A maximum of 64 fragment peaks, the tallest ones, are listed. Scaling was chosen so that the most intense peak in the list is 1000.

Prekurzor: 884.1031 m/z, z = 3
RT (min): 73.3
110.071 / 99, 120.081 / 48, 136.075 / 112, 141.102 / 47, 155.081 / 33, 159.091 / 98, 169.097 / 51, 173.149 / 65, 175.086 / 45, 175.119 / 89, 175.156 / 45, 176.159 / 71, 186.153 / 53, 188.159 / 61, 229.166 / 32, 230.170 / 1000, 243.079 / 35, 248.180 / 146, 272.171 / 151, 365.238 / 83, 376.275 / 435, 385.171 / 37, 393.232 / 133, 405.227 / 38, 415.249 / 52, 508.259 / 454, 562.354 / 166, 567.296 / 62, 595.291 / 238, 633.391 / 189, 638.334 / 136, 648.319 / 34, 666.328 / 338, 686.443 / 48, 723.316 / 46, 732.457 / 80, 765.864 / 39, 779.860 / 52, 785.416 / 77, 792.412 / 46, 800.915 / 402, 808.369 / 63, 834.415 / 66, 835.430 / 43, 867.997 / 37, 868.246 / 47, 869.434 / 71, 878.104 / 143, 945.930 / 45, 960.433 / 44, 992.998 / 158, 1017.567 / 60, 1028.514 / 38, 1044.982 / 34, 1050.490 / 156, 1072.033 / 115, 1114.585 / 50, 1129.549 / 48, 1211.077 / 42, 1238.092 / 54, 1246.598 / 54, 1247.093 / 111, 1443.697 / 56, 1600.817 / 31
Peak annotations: no assignments
Candidate sequences: unknown

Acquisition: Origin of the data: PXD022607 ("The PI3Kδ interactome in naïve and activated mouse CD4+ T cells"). This sample is of Mus musculus origin. Sample details: material: CD4+ T cell blasts; extract: streptavidin affinity purification; mixed: p110δ-AviTag vs control pull-down, unstimulated vs TCR-stimulated. Protease: trypsin. Spectra from Q Exactive Plus, fragmentation method HCD.